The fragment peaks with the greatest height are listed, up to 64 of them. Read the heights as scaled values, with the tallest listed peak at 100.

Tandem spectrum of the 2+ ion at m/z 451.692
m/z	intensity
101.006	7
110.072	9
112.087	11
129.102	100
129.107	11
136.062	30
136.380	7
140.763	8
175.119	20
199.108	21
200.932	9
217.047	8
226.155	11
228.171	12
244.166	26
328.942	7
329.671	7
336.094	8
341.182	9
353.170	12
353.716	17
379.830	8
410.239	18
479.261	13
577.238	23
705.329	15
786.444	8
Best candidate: no confident match
Measured neutral mass: 901.369 Da

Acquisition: The sample was prepared from Homo sapiens. Recorded for this sample: material: cultured cells (cell line). Run on Q Exactive HF.